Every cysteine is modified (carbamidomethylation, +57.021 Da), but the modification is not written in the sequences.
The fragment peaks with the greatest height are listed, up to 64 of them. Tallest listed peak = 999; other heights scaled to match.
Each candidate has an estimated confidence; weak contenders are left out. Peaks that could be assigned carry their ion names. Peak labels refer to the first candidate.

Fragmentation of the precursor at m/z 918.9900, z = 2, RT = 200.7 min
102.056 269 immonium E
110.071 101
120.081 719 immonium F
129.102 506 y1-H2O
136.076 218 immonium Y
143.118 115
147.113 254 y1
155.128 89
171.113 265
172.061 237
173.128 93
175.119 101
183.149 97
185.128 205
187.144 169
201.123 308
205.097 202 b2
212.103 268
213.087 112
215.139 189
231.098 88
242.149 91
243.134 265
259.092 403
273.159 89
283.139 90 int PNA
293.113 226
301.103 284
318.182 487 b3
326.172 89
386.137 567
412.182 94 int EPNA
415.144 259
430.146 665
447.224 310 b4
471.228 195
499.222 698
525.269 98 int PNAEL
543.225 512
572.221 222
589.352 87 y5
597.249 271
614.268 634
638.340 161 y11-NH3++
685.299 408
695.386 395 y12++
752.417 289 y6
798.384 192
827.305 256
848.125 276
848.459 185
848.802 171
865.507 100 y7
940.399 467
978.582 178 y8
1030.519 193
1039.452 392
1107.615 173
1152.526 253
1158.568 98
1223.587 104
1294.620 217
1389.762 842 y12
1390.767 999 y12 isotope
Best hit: FGIEPNAELIYEVTLK with an M+1 precursor
Certainty: probable, 90%
Modifications: none
Chemical formula: C86H134N18O26
Bonds covered: 8 of 15
Residues the ladder does not order: F1-G2, P5-E8, E12-L15

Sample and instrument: Species sampled: Homo sapiens. Conditions of this sample: material: formalin-fixed paraffin-embedded tumor tissue; clinical group: diffuse large B-cell lymphoma; mixed: patient tumor and super-SILAC cell line standard; extract: tryptic peptides, strong anion exchange fractionation. Protein digestion was performed with trypsin. The technique used to fragment the peptides was HCD.